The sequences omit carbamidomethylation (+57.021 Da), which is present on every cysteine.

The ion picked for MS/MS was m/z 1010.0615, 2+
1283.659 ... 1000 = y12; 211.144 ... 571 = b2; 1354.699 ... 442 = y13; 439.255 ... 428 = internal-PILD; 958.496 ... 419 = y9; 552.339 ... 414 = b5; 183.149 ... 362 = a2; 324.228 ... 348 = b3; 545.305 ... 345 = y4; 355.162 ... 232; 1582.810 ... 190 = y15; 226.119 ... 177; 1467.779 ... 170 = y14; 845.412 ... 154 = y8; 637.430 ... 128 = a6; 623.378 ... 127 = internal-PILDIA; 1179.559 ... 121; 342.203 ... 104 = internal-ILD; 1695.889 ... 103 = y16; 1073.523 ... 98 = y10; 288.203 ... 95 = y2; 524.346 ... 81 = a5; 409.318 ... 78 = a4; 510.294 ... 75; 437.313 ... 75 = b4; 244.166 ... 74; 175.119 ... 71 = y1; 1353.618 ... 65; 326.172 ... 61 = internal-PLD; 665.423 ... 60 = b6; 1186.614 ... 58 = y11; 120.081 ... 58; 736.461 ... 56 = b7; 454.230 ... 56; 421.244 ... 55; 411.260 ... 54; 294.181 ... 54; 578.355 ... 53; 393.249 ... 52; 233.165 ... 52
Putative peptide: LPILDIAPLDIGGADQEIR [high, 99%]
Chemical formula: C90H151N23O29 | Precursor mass error: +1.8 ppm | Explained intensity: 84% | Bond coverage: 13 of 18 | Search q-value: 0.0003

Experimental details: The protease here was trypsin. Data were collected on Q Exactive.